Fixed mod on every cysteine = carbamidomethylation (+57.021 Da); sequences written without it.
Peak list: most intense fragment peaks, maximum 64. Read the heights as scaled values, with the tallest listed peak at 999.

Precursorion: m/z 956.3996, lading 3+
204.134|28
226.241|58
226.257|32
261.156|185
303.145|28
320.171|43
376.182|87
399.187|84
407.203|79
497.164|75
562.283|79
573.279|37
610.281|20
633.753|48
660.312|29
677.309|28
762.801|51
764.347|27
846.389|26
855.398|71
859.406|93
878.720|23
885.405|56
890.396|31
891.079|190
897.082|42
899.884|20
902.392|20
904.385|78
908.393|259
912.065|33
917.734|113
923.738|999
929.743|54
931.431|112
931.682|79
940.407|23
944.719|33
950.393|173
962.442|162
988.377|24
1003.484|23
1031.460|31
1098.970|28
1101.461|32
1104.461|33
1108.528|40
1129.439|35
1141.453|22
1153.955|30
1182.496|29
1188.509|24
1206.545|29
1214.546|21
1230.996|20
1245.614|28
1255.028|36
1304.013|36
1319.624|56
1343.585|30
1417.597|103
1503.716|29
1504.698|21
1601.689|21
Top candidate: YRSPS(ph)STELLESGNHS(ph)PTSDSVDGGK
Chance of being right: 0.70
Other contenders: YRSPSS(ph)TELLESGNHS(ph)PTSDSVDGGK, 0.15; YRS(ph)PSSTELLESGNHS(ph)PTSDSVDGGK, 0.10
These differ only in where the modification sits.
Neutral mass: 2866.177 Da
Fragment matches under the best match: 923.738 (prec-H3PO4³⁺), 261.156 (y3), 950.393 (prec-H2O³⁺), 962.442 (y10), 376.182 (y4), 407.203 (b3), 562.283 (y6), 904.385 (b16-H3PO4²⁺), 762.801 (y15²⁺), 633.753 (y12²⁺), 320.171 (b2), 573.279 (b5-H3PO4), 1304.013 (b23²⁺), 1255.028 (b23-H3PO4²⁺), 1129.439 (y11), 1104.461 (b20-H3PO4²⁺), 1101.461 (b9), 890.396 (b8-H3PO4), 1031.460 (y11-H3PO4), 1343.585 (b11), 1503.716 (b14-H3PO4), 660.312 (b6-H3PO4), 1098.970 (y21²⁺), 204.134 (y2), 1245.614 (b11-H3PO4), 677.309 (y7), 303.145 (b2-NH3), 764.347 (y8), 988.377 (b8), 1003.484 (b9-H3PO4), 940.407 (y18²⁺), 1214.546 (b10), 1601.689 (b14), 1230.996 (y23²⁺)

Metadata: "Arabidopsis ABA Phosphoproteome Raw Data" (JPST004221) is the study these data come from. The sample originates from Arabidopsis thaliana. Digestion enzyme: trypsin. Spectra were acquired by HCD fragmentation; the instrument was Q Exactive.